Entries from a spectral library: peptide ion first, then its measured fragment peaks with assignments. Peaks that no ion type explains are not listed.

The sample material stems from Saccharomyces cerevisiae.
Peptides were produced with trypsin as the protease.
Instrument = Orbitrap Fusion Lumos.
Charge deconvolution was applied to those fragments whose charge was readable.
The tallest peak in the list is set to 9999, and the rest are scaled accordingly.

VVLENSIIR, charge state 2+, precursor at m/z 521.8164
943.558  1103 [y8]
844.490  9999 [y7]
827.467  298 [y7-NH3]
826.477  185 [y7-H2O]
731.406  3230 [y6]
714.385  220 [y6-NH3]
713.395  200 [y6-H2O]
602.363  2268 [y5]
585.337  158 [y5-NH3]
488.320  404 [y4]
444.210  103 [int. LENS]
401.288  164 [y3]
312.229  169 [b3]
288.204  213 [y2]
271.177  100 [y2-NH3]
243.134  354 [int. LE]
215.139  339 [int. LE-CO]
213.160  114 [int. VL]
199.145  1616 [b2]
185.165  190 [int. VL-CO]
Match probability: 99%

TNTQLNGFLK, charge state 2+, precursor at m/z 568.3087
920.521  9999 [y8]
819.473  3725 [y7]
802.447  2225 [y7-NH3]
691.415  9775 [y6]
578.331  4074 [y5]
508.780  1483 [y9-H2O^2]
464.288  2395 [y4]
317.146  1591 [b3]
260.197  2195 [y2]
216.098  6063 [b2]
199.071  1498 [b2-NH3]
Match probability: 99%

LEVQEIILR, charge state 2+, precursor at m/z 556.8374
999.585  1982 [y8]
981.577  392 [y8-H2O]
870.542  9999 [y7]
771.474  6933 [y6]
754.448  1470 [y6-NH3]
753.461  346 [y6-H2O]
643.415  4688 [y5]
514.372  1884 [y4]
435.774  430 [y7^2]
401.288  1037 [y3]
386.245  7257 [y6^2]
377.236  1012 [y6-H2O^2]
371.194  471 [int. QEI]
357.179  540 [int. EVQ]
356.219  351 [int. EII]
342.203  567 [b3]
288.204  832 [y2]
243.135  6136 [b2]
215.140  4209 [a2]
Match probability: 99%

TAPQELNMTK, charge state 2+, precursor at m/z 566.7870
960.484  9999 [y8]
943.458  1183 [y8-NH3]
863.431  1821 [y7]
846.404  751 [y7-NH3]
735.373  2115 [y6]
713.333  342 [int. PQELNM]
606.328  462 [y5]
582.292  363 [int. PQELN]
355.160  679 [int. PQE]
248.161  418 [y2]
226.119  1186 [int. PQ]
198.124  405 [int. PQ-CO]
Match probability: 99%

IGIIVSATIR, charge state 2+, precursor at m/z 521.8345
929.579  5068 [y9]
872.558  998 [y8]
759.473  8730 [y7]
741.463  167 [y7-H2O]
646.390  9999 [y6]
628.380  245 [y6-H2O]
547.321  6020 [y5]
460.289  814 [y4]
397.282  505 [b4]
389.252  357 [y3]
383.266  750 [int. GIIV]
369.287  685 [a4]
284.197  3498 [b3]
256.203  149 [a3]
227.176  554 [int. II]
213.160  307 [int. IV]
199.181  959 [int. II-CO]
185.165  392 [int. IV-CO]
Match probability: 99%

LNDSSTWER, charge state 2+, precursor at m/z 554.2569
994.424  5995 [y8]
977.398  1658 [y8-NH3]
976.413  355 [y8-H2O]
880.381  9999 [y7]
863.358  186 [y7-NH3]
862.371  586 [y7-H2O]
765.355  5297 [y6]
747.344  281 [y6-H2O]
678.322  4023 [y5]
660.312  193 [y5-H2O]
591.290  2170 [y4]
490.242  1359 [y3]
473.216  195 [y3-NH3]
413.168  246 [b4-NH3]
343.162  619 [b3]
326.136  352 [b3-NH3]
304.162  581 [y2]
287.135  203 [y2-NH3]
230.078  512 [int. ND]
228.135  1593 [b2]
211.108  1137 [b2-NH3]
200.140  565 [a2]
Match probability: 99%